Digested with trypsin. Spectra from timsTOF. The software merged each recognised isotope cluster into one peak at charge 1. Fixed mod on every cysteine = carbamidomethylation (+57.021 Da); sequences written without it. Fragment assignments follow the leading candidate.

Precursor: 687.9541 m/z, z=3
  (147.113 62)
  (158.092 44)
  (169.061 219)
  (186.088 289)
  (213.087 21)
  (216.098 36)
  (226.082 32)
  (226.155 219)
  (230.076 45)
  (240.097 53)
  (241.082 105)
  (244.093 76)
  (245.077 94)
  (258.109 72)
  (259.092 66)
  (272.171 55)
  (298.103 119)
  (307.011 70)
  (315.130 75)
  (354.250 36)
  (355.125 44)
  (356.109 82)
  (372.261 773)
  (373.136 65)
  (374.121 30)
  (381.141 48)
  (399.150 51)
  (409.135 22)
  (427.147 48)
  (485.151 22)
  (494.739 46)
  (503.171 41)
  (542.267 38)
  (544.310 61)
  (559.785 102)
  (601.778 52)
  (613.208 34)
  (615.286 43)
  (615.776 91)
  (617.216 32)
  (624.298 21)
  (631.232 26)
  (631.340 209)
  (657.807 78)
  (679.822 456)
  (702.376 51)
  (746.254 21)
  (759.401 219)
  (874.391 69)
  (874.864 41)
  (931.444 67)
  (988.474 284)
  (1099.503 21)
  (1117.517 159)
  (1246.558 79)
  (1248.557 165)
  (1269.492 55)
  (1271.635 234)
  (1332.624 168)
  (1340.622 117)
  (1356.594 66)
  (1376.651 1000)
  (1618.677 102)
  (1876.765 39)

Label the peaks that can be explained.
147.113: y1 +K, 372.261: y3 +PK, 544.310: y5 +GD, 631.340: y6 +S, 702.376: y7 +A, 759.401: y8 +G, 931.444: y10 +GD, 988.474: y11 +G, 494.739: y11^2, 1117.517: y12 +E, 1246.558: y13 +E, 1618.677: y16 +DEQ, 1876.765: y18 +EE, 186.088: b2 +AN, 315.130: b3 +E, 354.250: y3-H2O, 1099.503: y12-H2O, 1356.594: y14-H2O, 169.061: b2-NH3, 298.103: b3-NH3, 427.147: b4-NH3, 158.092: a2, 213.087: int DP, 216.098: int GAS, 226.082: int NE-H2O, 226.155: int PK, 230.076: int GGD, 240.097: int EQ-H2O, 241.082: int EE-H2O, 244.093: int NE, 245.077: int ED, 258.109: int EQ, 259.092: int EE, 355.125: int NEE-H2O, 356.109: int EED-H2O, 373.136: int NEE, 374.121: int EED

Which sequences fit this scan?
ANEEDEQEEGGDGASGDPKK
Estimated confidence: almost certain, 99%
Other contenders: n/a

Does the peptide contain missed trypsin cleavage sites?
Missed sites: 1, after K19.

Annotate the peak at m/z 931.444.
It is y10 at m/z 931.444: the last 10 residues (GDGASGDPKK), charge 1+.

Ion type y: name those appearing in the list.
y1, y3, y5, y6, y7, y8, y10, y11, y12, y13, y16 and y18.